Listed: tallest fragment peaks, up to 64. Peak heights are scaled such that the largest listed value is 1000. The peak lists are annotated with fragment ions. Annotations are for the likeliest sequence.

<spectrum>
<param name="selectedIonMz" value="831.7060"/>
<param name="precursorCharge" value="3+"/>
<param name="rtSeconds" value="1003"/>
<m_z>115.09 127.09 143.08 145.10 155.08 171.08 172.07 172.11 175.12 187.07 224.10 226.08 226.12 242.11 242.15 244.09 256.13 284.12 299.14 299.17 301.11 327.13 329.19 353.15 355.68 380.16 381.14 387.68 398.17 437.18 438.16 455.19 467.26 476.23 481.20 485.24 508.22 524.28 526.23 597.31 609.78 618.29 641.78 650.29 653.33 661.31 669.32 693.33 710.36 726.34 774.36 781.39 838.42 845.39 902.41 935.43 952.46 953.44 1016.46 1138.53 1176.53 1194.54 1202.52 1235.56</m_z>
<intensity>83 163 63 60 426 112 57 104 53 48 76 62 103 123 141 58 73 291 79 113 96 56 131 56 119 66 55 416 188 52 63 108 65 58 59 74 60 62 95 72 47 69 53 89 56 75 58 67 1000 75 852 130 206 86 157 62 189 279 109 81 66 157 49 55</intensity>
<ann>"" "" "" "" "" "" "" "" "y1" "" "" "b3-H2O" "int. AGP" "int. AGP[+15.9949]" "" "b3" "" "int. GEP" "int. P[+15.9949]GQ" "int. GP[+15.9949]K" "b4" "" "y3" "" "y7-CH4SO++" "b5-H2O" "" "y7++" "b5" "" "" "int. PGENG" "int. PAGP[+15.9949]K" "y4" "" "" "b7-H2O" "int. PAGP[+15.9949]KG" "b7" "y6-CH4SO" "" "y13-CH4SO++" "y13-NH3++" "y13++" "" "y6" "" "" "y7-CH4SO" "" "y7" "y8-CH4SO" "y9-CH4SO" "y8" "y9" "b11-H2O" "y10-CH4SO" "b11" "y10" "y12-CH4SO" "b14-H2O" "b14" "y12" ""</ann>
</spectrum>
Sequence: GDAGPAGP[+15.9949]KGEPGSPGENGAP[+15.9949]GQM[+15.9949]GPR - 60%
Neutral mass: 2492.096 Da

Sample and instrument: The sample analysed here came from Homo sapiens. The sample: material: anterior tibialis tendon; extract: fascicle (laser capture). Proteins were subjected to digestion with trypsin. The experiment used Q Exactive as its mass spectrometer.